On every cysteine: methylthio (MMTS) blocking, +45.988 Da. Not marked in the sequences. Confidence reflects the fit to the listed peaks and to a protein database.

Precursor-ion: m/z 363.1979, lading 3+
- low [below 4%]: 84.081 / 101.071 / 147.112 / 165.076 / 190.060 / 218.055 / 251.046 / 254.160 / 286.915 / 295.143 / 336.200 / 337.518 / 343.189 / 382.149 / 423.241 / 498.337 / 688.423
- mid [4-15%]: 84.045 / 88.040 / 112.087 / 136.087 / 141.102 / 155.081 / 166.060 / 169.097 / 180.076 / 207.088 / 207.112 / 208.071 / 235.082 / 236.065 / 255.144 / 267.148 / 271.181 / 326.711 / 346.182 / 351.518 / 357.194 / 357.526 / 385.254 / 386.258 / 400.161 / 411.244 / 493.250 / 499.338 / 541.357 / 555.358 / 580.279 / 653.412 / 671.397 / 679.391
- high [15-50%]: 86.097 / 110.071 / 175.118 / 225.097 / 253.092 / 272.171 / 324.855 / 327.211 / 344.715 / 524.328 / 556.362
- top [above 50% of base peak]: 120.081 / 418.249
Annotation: {"175.118": "y1 +R", "272.171": "y2 +P", "541.357": "y4 +IR", "271.181": "y4++", "688.423": "y5 +F", "344.715": "y5++", "418.249": "y6++ +F", "324.855": "y7+++ +H", "253.092": "b2 +DH", "400.161": "b3 +F", "254.160": "y2-H2O", "255.144": "y2-NH3", "411.244": "y3-NH3", "524.328": "y4-NH3", "671.397": "y5-NH3", "336.200": "y5-NH3++", "235.082": "b2-H2O", "382.149": "b3-H2O", "88.040": "a1", "225.097": "a2", "357.194": "parent-H2O+++", "267.148": "int FF-CO", "295.143": "int FF", "86.097": "L/I immonium", "110.071": "H immonium", "112.087": "R-NH3 immonium", "120.081": "F immonium", "357.526": "parent-H2O+++ isotope"}
Peptide: DHFFIRPR (firm, 99%)
Modifications: none; Error: -0.4 ppm; Explained intensity: 65%; Backbone bonds with an ion: 6 of 7; Protein: Dolichyl-diphosphooligosaccharide--protein glycosyltransferase subunit 1 (OST1, P41543); Protein's organism: Saccharomyces cerevisiae; Order not shown by the fragments: I5-R6

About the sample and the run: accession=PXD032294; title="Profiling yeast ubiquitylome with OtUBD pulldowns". Source species: Saccharomyces cerevisiae. The sample: material: whole cell lysate, affinity pulldown eluate; medium: YPD; time: mid-exponential phase. The proteins were cleaved with trypsin. The mass spectrometer was Q Exactive.